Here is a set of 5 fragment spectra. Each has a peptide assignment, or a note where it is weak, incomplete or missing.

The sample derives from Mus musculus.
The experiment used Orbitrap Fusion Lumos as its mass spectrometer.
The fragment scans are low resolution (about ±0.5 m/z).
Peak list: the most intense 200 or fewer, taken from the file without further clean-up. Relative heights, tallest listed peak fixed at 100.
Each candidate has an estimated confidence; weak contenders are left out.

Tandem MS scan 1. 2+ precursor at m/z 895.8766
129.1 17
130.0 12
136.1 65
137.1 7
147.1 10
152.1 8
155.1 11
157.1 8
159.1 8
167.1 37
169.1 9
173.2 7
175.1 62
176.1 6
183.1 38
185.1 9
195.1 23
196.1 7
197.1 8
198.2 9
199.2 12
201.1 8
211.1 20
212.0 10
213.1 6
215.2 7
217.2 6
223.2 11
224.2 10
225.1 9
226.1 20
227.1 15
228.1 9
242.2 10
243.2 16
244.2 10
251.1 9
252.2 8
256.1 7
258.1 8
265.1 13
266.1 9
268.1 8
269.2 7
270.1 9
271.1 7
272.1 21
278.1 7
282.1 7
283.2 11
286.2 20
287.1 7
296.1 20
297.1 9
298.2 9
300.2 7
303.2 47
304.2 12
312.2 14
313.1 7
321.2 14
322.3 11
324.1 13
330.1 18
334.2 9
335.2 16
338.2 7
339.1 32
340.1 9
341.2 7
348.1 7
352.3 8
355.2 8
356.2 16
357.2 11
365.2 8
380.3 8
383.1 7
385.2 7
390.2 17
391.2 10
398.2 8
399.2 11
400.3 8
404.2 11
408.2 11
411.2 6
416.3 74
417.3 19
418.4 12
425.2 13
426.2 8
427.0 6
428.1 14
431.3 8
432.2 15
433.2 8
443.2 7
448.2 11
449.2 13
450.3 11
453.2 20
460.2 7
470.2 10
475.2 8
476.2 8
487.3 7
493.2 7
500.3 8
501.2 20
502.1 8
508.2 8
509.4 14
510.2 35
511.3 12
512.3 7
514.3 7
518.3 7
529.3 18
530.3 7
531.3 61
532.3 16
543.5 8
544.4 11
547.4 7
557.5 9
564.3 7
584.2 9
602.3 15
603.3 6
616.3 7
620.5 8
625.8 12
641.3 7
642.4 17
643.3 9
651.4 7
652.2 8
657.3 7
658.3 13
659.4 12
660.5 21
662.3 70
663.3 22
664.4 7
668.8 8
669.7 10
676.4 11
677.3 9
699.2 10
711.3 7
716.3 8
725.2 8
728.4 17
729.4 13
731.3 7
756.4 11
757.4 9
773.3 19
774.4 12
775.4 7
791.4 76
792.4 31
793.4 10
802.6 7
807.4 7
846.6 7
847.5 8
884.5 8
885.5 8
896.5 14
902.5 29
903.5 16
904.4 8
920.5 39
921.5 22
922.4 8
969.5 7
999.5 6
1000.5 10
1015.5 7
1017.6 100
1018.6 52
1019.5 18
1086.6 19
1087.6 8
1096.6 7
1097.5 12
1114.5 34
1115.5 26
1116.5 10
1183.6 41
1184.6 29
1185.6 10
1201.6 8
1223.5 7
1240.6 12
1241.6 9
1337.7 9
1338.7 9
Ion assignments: 175.1 y1 +R | 303.2 y2 +Q | 416.3 y3 +I | 531.3 y4 +D | 662.3 y5 +M | 791.4 y6 +E | 920.5 y7 +E | 1017.6 y8 +P | 509.4 y8(2+) | 641.3 y10(2+) +PS(+79.97) | 211.1 b2 +(-17.03)-QV | 339.1 b3 +Q | 453.2 b4 +N | 510.2 b5 +G | 286.2 y2-NH3 | 398.2 y3-H2O | 514.3 y4-NH3 | 999.5 y8-H2O | 1086.6 y9-H3PO4 | 1183.6 y10-H3PO4 | 1240.6 y11-H3PO4 | 321.2 b3-H2O | 493.2 b5-NH3 | 676.4 b7-H3PO4 | 183.1 a2 | 425.2 a4 | 773.3 b8-H3PO4 or y6-H2O | 902.5 b9-H3PO4 or y7-H2O | 1000.5 b9 or y8-NH3 | 417.3 y3 M+1 | 511.3 b5 M+1 | 532.3 y4 M+1 | 663.3 y5 M+1 | 792.4 y6 M+1 | 921.5 y7 M+1 | 1018.6 y8 M+1 | 1087.6 y9-H3PO4 M+1 | 1184.6 y10-H3PO4 M+1 | 1241.6 y11-H3PO4 M+1
Peptide call: (-17.03)-QVQNGPS(+79.97)PEEMDIQR, 0.99

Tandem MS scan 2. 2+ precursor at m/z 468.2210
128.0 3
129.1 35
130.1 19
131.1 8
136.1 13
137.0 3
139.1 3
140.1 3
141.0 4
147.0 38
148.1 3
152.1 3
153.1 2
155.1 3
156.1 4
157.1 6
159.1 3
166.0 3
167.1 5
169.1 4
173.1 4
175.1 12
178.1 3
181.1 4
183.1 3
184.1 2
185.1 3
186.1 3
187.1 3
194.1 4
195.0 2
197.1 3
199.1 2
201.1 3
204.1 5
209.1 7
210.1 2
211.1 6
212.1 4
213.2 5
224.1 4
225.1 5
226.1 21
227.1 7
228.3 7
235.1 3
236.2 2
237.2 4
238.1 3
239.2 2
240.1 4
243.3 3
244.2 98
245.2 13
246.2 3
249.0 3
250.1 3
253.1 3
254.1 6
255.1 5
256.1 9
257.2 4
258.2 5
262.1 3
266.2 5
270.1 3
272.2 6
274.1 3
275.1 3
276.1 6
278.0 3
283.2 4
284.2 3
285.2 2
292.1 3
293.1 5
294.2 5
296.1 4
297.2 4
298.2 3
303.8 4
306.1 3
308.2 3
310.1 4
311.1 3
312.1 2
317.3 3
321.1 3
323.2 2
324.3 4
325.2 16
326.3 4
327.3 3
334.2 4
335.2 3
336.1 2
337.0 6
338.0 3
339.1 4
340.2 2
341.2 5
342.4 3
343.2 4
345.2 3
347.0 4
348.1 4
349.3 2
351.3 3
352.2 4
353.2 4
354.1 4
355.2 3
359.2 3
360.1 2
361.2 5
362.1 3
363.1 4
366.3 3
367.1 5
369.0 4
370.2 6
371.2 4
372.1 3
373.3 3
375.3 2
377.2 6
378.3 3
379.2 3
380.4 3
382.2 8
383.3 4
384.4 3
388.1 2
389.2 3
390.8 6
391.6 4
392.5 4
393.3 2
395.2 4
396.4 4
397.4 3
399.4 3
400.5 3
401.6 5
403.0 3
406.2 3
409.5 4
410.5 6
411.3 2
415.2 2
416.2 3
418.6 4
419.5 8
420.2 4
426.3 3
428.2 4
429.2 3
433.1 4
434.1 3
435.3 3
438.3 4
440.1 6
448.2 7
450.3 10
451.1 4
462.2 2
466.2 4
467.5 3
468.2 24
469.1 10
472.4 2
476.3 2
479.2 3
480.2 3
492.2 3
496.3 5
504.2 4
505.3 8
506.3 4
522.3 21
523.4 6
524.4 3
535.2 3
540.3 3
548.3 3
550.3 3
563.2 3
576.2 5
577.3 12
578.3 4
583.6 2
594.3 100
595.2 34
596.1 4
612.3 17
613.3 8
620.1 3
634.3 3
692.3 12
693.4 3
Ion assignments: 147.0 y1 +K | 595.2 y5 | 692.3 y6 +P | 129.1 y1-H2O | 577.3 y5-H2O | 226.1 b2-NH3 | 578.3 y5-H2O M+1 | 596.1 y5 M+1 | 693.4 y6 M+1
Peptide call: QNPM(+15.99)ATEK with an M+1 precursor, 0.99

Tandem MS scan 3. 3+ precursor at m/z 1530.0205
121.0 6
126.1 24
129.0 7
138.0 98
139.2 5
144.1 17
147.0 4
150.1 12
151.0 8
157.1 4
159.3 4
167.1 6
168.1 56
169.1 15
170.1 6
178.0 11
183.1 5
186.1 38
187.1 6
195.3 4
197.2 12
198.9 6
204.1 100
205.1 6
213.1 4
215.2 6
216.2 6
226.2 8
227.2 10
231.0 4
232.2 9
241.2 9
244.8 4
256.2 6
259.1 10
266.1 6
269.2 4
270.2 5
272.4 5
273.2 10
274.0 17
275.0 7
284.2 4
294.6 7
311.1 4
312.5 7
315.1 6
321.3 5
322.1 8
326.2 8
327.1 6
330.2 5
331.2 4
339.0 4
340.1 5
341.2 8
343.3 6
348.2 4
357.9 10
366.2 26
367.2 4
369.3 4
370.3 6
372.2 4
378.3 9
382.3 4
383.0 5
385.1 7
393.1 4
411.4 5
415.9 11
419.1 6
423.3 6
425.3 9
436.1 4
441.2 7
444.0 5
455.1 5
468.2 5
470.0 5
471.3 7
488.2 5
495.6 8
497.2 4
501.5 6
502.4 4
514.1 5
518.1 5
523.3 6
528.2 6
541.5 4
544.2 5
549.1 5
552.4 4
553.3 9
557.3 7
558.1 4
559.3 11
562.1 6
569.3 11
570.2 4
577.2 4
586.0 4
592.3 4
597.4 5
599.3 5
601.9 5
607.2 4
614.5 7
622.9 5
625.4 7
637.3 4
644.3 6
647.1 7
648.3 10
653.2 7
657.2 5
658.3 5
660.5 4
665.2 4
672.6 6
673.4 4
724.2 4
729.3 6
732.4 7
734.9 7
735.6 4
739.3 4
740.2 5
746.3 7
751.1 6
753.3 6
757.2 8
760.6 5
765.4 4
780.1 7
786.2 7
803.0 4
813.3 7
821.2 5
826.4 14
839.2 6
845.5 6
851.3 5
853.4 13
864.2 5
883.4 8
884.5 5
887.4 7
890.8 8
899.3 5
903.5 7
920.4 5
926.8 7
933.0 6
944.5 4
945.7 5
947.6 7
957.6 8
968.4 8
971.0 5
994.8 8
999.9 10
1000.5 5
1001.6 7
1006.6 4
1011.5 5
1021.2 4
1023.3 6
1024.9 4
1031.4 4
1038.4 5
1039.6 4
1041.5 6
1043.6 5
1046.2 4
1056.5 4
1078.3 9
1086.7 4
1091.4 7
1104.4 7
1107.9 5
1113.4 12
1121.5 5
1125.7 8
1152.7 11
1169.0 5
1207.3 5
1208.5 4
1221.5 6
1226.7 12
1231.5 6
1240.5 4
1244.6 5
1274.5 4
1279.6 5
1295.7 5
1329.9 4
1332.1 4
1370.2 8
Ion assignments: nothing assigned
Peptide call: no reliable match

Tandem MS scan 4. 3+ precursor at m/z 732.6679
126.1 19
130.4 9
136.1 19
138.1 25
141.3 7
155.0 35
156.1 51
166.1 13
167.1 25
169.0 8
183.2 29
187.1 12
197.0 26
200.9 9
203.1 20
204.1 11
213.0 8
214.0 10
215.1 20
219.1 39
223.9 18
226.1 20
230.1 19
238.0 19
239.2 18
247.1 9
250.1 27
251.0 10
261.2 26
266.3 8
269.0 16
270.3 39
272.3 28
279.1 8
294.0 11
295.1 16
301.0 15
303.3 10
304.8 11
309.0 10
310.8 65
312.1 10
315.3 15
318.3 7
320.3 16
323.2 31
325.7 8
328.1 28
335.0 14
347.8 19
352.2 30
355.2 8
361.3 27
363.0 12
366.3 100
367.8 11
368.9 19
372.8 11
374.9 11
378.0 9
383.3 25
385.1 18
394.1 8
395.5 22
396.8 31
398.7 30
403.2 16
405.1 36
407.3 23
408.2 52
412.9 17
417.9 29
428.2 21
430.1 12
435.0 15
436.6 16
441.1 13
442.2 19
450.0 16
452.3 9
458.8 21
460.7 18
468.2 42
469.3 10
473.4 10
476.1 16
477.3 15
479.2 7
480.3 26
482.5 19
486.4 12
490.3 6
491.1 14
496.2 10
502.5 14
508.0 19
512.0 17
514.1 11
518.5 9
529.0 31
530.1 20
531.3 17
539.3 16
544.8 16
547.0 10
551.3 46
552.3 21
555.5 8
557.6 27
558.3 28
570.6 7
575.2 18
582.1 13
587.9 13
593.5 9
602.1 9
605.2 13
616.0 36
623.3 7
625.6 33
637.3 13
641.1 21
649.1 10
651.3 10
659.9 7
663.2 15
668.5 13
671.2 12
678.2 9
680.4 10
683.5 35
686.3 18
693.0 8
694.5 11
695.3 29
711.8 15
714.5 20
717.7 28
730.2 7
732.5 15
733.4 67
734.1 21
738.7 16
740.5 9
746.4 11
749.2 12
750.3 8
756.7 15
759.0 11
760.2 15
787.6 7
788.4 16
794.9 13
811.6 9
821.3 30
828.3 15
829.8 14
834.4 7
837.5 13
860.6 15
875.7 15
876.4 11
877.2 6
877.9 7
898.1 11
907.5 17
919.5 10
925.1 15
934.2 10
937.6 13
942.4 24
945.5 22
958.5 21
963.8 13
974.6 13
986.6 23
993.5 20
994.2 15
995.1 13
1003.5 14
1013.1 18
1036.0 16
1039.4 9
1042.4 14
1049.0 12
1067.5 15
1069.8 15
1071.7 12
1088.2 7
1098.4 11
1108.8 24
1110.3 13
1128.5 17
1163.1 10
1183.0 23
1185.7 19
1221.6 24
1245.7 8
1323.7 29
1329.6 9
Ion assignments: nothing assigned
Peptide call: no peptide assigned

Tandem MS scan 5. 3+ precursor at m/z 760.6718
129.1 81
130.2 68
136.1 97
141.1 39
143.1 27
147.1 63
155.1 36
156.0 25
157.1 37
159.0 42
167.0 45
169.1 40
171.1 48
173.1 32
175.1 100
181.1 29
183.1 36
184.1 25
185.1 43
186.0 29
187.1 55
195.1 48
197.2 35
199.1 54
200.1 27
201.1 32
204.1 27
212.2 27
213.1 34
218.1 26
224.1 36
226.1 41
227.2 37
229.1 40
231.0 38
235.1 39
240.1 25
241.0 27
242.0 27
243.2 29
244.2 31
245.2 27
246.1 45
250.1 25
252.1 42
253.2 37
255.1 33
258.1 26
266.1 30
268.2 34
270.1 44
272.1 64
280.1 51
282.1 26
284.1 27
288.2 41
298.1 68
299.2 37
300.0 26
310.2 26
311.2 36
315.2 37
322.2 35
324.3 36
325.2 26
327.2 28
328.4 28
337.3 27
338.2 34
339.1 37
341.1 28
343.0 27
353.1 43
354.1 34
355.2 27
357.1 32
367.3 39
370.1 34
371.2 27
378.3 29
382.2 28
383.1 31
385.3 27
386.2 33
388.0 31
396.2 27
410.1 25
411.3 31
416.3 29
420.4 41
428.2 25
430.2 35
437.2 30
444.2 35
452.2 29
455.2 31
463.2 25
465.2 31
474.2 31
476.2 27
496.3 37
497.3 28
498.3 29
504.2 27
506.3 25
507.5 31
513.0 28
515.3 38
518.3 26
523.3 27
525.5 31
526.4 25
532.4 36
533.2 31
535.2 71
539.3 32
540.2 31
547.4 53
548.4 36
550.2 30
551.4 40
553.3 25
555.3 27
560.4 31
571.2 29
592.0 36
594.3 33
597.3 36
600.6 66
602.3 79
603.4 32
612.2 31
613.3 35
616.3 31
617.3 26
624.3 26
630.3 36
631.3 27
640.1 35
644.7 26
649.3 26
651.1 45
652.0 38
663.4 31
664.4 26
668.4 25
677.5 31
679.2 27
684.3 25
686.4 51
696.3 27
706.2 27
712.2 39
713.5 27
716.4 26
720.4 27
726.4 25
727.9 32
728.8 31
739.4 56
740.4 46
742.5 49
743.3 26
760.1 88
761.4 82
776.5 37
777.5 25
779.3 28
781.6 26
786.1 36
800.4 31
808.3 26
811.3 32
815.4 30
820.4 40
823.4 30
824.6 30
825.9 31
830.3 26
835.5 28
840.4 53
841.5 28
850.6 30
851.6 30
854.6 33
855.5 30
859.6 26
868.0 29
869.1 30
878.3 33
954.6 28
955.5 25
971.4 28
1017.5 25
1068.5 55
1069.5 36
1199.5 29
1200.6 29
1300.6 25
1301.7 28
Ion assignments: 175.1 y1 +R | 288.2 y2 +L | 515.3 y4 +NI | 602.3 y5 +S | 739.4 y6 +H | 840.4 y7 +T | 954.6 y8 +N | 1068.5 y9 +N | 1199.5 y10 +M | 1300.6 y11 +T | 686.4 y12(2+) +A | 869.1 y15(2+) +SPT(+79.97) | 199.1 b2 +(-17.03)-QS | 298.1 b3 +V | 630.3 b6 +MNS | 663.4 b12(2+) | 720.4 b13(2+) +N | 157.1 y1-H2O | 498.3 y4-NH3 | 823.4 y7-NH3 | 171.1 a2 | 270.1 a3 or y2-H2O | 727.9 parent-H3PO4(3+) | 603.4 y5 M+1 | 841.5 y7 M+1 | 1069.5 y9 M+1
Peptide call: (-17.03)-QSVMNSPT(+79.97)ATMNNTHSNILR with an M+1 precursor, 0.45; else (-17.03)-QSVMNSPTAT(+79.97)MNNTHSNILR with an M+1 precursor, 0.35; else (-17.03)-QSVMNS(+79.97)PTATMNNTHSNILR with an M+1 precursor, 0.15
Too few site-determining ions to place the modification firmly.